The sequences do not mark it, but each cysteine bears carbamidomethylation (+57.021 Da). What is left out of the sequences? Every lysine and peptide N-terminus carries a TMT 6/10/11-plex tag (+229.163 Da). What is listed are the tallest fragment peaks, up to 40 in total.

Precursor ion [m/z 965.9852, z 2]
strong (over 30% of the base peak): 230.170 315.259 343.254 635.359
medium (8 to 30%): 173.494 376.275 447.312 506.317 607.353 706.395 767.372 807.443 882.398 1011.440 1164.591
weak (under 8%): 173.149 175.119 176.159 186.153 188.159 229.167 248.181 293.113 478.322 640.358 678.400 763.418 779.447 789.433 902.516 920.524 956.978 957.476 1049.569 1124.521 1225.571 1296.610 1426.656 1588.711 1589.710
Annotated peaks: cleaved tag (230.170), YE internal (293.113), a1 (315.259), b1 (343.254), y1 (376.275), y2 (447.312), a2 (478.322), b2 (506.317), b3 (635.359), a4 (678.400), b4 (706.395), y4 (767.372), a5 (779.447), b5-18 (789.433), b5 (807.443), y5 (882.398), b6-18 (902.516), b6 (920.524), precursor-18^2 (956.978), precursor-17^2 (957.476), y6 (1011.440), b7 (1049.569), y7 (1124.521), b8 (1164.591), y8 (1225.571), y9 (1296.610), y11 (1588.711), y11 iso1 (1589.710)
Best match: IYEATLEDCCAK (prob. 50%); alternatively LYEATLEDCCAK (prob. 50%)
The sequence fits with Ile and with Leu.
Precursor neutral mass: 1929.956 Da

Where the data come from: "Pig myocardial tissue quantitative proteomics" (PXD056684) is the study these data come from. The sample was obtained from Sus scrofa domesticus. The sample: strain: Large White; material: myocardial tissue. Enzyme: trypsin. Instrument: Orbitrap Fusion, HCD.